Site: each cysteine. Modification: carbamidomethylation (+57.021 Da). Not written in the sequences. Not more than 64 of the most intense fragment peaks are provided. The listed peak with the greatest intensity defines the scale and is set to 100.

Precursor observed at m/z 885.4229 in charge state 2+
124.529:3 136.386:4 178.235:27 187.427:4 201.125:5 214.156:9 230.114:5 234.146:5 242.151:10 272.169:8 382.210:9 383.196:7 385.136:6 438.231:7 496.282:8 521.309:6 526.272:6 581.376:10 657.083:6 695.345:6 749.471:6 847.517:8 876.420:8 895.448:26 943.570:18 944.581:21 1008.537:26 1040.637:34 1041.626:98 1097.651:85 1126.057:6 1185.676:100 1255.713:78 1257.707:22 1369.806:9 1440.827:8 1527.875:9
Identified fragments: y2 +SK 234.15, y4 +GF 438.23, y6 +QE 695.35, y8 +SL 895.45, y9 +L 1008.54, b4-NH3 385.14, p-H2O²⁺ 876.42
First choice: QDGTCTVLSLQEGFSK
Confidence in the match: 0.90
Modifications: only the fixed ones
Chemical formula: C74H120N20O28S
Precursor error: +0.6 ppm
Intensity explained: 12%
Bonds covered: 5 of 15
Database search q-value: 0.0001
Species: Trichoplusia ni
Measured neutral mass: 1768.831 Da
Order taken from the database: Q1-V7, S9-L10, Q11-E12, G13-F14, S15-K16

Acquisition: Species in the dataset: Spodoptera frugiperda and Trichoplusia ni. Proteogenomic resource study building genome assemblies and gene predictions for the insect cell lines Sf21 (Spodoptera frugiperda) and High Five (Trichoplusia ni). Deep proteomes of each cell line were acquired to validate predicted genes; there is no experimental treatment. The sample: strain: High Five; material: cells; extract: tryptic peptides, high pH reversed-phase prefractionated; method: MaxQuant Andromeda peak list, HCD FTMS. The sample was digested using trypsin. Fragment m/z values are singly charged equivalents where a charge could be assigned, and as recorded otherwise.